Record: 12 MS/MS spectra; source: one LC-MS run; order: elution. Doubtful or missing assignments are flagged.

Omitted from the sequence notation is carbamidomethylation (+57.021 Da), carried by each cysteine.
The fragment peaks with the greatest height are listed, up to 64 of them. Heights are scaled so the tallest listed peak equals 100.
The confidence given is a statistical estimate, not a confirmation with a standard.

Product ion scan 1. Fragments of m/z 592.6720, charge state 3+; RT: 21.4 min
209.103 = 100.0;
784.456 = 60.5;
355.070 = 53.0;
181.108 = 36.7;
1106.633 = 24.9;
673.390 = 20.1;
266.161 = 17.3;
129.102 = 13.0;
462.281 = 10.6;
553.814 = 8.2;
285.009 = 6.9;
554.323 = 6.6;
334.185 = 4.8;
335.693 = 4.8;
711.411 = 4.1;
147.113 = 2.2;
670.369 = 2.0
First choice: HAPVHKPAHKPAETKK [0.90]
Fragment ions: b2 209.103 | y14 2+ 784.456 | a2 181.108 | y10 1106.633 | y6 673.390 | HK internal 266.161 | y1-H2O 129.102 | PVHK internal 462.281 | y10 2+ 553.814 | PVH internal 334.185 | b6 2+ 335.693 | y1 147.113

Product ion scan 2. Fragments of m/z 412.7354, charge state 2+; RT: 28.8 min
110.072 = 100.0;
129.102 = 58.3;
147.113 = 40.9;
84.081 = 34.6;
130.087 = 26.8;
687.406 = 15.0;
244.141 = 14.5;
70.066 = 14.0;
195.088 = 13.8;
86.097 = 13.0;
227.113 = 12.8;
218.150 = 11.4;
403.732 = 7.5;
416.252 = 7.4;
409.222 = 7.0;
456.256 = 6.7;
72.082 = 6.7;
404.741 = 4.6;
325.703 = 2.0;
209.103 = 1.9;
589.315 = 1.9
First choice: HGITPTAK [0.99]
Fragment ions: imm H 110.072 | y1-H2O 129.102 | y1 147.113 | imm K-NH3 84.081 | y1-NH3 130.087 | y7 687.406 | imm P 70.066 | b2 195.088 | imm L/I 86.097 | y2 218.150 | prec-H2O 2+ 403.732 | y4 416.252 | b4 409.222 | b6-H2O 589.315

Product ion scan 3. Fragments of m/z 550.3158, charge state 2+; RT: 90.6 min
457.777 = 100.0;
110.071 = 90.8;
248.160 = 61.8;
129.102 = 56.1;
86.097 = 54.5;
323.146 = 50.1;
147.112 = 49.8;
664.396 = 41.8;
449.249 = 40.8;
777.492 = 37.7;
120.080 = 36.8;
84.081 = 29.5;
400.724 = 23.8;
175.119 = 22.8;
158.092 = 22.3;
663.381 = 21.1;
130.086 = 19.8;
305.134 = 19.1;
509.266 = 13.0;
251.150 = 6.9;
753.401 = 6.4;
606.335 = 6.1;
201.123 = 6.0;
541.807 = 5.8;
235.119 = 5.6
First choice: NAHLAVFVTK [0.99]
Fragment ions: y8 2+ 457.777 | imm H 110.071 | y2 248.160 | y1-H2O 129.102 | imm L/I 86.097 | b3 323.146 | y1 147.112 | y6 664.396 | y7 777.492 | imm F 120.080 | imm K-NH3 84.081 | a2 158.092 | y1-NH3 130.086 | b3-H2O 305.134 | HL internal 251.150 | b7 753.401 | b6 606.335 | VT internal 201.123 | prec-NH3 2+ 541.807

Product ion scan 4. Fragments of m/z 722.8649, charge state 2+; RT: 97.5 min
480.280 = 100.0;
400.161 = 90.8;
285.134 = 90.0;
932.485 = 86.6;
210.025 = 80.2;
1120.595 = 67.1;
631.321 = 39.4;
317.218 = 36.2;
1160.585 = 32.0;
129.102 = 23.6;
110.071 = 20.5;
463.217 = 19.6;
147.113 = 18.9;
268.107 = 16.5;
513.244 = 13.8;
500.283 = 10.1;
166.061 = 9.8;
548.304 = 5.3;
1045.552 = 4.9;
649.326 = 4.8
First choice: FHDIPNTTAMAVK [0.99]
Fragment ions: b3 400.161 | b2 285.134 | y9 932.485 | y3 317.218 | y11 1160.585 | y1-H2O 129.102 | imm H 110.071 | y1 147.113 | b4 513.244 | y12 2+ 649.326

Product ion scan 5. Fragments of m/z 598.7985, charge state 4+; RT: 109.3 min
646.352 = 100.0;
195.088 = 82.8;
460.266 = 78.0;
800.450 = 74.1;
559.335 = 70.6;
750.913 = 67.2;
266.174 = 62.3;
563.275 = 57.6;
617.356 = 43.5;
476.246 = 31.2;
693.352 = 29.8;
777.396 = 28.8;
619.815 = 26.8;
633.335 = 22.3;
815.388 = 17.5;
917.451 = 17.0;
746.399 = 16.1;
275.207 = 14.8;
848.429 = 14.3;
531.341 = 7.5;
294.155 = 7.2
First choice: VRGFVQDDAHIFCTEDQVKK [0.90]
Fragment ions: b4 460.266 | b5 559.335 | b10 2+ 563.275 | y5 617.356 | b12 2+ 693.352 | b11 2+ 619.815 | b14-NH3 2+ 815.388 | b8 917.451 | y6 746.399 | y2 275.207 | a5 531.341

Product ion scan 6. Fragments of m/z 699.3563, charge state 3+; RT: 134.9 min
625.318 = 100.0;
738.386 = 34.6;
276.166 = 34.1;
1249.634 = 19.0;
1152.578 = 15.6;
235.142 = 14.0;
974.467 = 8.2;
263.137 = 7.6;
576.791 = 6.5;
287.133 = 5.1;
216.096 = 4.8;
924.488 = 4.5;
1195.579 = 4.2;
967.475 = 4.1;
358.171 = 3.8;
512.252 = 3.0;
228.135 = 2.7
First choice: VYSQAAVGAPPMSVPHLDTR [0.90]
Fragment ions: y11 2+ 625.318 | y6 738.386 | y2 276.166 | y11 1249.634 | y10 1152.578 | a2 235.142 | b2 263.137 | y10 2+ 576.791 | SQA internal 287.133 | SQ internal 216.096 | y8 924.488 | SQAA internal 358.171 | PPMSV internal 512.252 | AVG internal 228.135

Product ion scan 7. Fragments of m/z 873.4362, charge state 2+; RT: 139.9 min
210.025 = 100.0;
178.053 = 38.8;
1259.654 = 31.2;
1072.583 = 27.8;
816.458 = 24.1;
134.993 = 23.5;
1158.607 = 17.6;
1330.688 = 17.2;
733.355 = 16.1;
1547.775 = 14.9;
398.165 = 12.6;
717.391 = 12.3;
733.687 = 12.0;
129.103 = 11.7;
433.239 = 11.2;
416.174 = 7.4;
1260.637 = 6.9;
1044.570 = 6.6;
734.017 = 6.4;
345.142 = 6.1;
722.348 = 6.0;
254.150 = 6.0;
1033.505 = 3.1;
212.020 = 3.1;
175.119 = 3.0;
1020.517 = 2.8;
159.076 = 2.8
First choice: ASADAATNDIVNAVNTAK [0.99]
Fragment ions: y12 1259.654 | y8 816.458 | y11 1158.607 | y13 1330.688 | b5-H2O 398.165 | y7 717.391 | y1-H2O 129.103 | y4 433.239 | b5 416.174 | y10 1044.570 | b4 345.142 | b2 159.076

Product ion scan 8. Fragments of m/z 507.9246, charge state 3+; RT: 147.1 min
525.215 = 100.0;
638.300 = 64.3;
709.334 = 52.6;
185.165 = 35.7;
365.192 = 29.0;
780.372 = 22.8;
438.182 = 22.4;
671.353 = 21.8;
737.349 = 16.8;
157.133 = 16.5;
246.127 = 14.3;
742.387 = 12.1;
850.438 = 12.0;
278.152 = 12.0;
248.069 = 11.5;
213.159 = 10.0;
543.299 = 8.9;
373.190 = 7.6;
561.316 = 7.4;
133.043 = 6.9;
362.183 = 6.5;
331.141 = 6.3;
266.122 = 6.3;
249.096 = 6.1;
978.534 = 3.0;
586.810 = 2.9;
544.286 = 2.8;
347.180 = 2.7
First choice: IVCLGAGAAAISCMK [0.99]
Fragment ions: y4 525.215 | y5 638.300 | y6 709.334 | a2 185.165 | y7 780.372 | y3 438.182 | b7 671.353 | b8 742.387 | y2 278.152 | SC internal 248.069 | b2 213.159 | b5 543.299 | b3 373.190 | imm C(cam) 133.043 | CLG internal 331.141

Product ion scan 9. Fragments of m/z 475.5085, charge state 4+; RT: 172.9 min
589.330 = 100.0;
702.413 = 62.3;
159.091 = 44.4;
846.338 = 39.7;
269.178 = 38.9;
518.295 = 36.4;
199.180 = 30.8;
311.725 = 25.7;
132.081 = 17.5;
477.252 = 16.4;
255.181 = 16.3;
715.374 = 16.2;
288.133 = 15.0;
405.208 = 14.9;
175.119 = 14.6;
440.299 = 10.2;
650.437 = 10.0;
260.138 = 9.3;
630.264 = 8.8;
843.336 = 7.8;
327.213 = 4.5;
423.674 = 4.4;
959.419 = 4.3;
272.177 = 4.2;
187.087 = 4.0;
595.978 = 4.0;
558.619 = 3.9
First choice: ILGWHDAEFKLAITER [0.90]
Fragment ions: y5 589.330 | y6 702.413 | imm W 159.091 | y4 518.295 | a2 199.180 | y12 3+ 477.252 | y12 2+ 715.374 | y3 405.208 | y1 175.119 | y15 3+ 595.978
Further peaks fit a co-eluting peptide: GIRLPLTWLSEGCHEK (4+, m/z 474.75): b3 327.213 | b4 440.299 | y5 630.264 | b6 650.437 | y7 846.338 | y8 959.419

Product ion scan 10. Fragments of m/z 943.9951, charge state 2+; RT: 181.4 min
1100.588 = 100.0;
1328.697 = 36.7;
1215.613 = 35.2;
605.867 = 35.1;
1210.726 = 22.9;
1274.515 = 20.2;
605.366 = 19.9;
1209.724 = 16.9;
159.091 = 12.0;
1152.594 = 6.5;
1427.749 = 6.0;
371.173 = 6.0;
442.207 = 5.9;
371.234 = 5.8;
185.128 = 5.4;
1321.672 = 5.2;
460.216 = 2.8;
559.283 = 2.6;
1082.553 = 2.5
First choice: WTTAVLDPQMTGGLAVAR [0.60]; else other [0.40]
Fragment ions: y11 1100.588 | y13 1328.697 | y12 1215.613 | imm W 159.091 | y14 1427.749 | b3-H2O 371.173 | b4-H2O 442.207 | LA internal 185.128 | b4 460.216 | b5 559.283

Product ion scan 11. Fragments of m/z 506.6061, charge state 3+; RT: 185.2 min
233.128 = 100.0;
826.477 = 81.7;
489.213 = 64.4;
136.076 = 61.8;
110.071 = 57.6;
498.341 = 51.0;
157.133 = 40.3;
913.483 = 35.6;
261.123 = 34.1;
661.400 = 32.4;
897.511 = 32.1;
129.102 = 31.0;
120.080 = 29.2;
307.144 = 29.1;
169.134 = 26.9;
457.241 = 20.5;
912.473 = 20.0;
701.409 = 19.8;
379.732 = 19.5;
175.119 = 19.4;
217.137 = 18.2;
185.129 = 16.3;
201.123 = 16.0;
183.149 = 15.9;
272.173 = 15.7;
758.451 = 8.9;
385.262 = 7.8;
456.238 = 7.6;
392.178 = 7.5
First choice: LMLESDAPYLLPR [0.99]
Fragment ions: imm Y 136.076 | y4 498.341 | y5 661.400 | y6 2+ 379.732 | y1 175.119 | a2 217.137 | y2 272.173 | y6 758.451

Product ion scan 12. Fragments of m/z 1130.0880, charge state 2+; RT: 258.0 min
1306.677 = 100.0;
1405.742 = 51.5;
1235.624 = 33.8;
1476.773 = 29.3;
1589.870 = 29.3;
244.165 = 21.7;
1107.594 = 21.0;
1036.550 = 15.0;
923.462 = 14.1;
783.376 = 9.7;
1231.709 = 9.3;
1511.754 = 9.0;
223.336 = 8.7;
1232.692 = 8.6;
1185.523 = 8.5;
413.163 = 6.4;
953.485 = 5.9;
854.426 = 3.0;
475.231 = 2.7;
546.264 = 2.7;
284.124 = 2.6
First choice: LGSPEGELAVAQAITYLACAPK [0.50]; else LGSPEGELAVAQAITYIACAPK [0.50]
Fragment ions for the first candidate: y12 1306.677 | y13 1405.742 | y11 1235.624 | y14 1476.773 | y15 1589.870 | y2 244.165 | y10 1107.594 | y9 1036.550 | y8 923.462 | b8 783.376 | PEGE internal 413.163 | b10 953.485 | b9 854.426 | y4 475.231 | y5 546.264 | PEG internal 284.124

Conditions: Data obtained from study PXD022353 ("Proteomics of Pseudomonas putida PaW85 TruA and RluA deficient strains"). Source organism: Pseudomonas putida KT2440. The sample: strain: PaW85 (KT2440 isogenic); material: whole cells; genotype: rluA deletion; medium: M9 glucose + casamino acids; time: mid-log phase. Digest: trypsin. Run on LTQ Orbitrap XL.